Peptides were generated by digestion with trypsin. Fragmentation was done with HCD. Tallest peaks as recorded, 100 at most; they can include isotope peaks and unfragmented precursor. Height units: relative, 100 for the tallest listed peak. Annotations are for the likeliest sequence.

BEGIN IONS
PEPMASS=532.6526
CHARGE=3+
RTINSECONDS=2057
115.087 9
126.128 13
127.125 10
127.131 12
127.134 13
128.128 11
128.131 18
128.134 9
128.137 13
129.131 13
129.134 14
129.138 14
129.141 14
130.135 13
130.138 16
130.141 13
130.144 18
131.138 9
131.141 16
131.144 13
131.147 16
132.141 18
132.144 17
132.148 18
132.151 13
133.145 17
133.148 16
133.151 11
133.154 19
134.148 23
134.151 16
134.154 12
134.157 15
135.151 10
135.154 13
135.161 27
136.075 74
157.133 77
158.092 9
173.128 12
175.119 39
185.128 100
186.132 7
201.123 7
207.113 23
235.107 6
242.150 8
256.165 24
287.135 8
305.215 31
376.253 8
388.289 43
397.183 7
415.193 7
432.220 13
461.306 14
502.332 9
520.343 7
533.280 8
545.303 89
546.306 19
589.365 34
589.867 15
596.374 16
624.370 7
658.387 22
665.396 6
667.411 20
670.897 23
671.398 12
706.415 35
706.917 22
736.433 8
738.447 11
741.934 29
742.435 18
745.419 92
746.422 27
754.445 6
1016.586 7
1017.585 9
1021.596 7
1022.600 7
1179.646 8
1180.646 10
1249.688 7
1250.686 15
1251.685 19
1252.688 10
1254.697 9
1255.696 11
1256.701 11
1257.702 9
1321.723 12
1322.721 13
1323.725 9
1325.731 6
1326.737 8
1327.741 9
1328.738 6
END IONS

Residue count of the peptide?
Residue count: 11.

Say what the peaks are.
175.119 y1 +R
432.220 y3 +QE
545.303 y4 +L
658.387 y5 +I
745.419 y6 +S
589.365 y7^2 +K(tmtpro)
670.897 y8^2 +Y
706.415 y9^2 +A
741.934 y10^2 +A
185.128 b2 +IA
256.165 b3 +A
158.092 y1-NH3
287.135 y2-NH3
415.193 y3-NH3
157.133 a2
173.128 internal-SI-CO
201.123 internal-SI
207.113 internal-AY-CO
235.107 internal-AY
242.150 internal-LQ
502.332 internal-K(tmtpro)S-H2O
520.343 internal-K(tmtpro)S
596.374 internal-YK(tmtpro)
667.411 internal-AYK(tmtpro)
738.447 internal-AAYK(tmtpro)
754.445 internal-AYK(tmtpro)S
136.075 imm(Y)
305.215 intact tag
126.128 tag reporter
127.125 tag reporter
127.131 tag reporter
127.134 tag reporter
128.128 tag reporter
128.131 tag reporter
128.134 tag reporter
128.137 tag reporter
129.131 tag reporter
129.134 tag reporter
129.138 tag reporter
129.141 tag reporter
130.135 tag reporter
130.138 tag reporter
130.141 tag reporter
130.144 tag reporter
131.138 tag reporter
131.141 tag reporter
131.144 tag reporter
131.147 tag reporter
132.141 tag reporter
132.144 tag reporter
132.148 tag reporter
132.151 tag reporter
133.145 tag reporter
133.148 tag reporter
133.151 tag reporter
133.154 tag reporter
134.148 tag reporter
134.151 tag reporter
134.154 tag reporter
134.157 tag reporter
135.151 tag reporter
135.154 tag reporter
135.161 tag reporter
186.132 b2 M+1
546.306 y4 M+1
589.867 y7^2 M+1
671.398 y8^2 M+1
706.917 y9^2 M+1
742.435 y10^2 M+1
746.422 y6 M+1

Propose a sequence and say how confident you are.
IAAYK(tmtpro)SILQER - 0.99

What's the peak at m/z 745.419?
m/z 745.419 corresponds to y6, i.e. the last 6 residues (SILQER), charge 1+.

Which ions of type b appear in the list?
b2 and b3.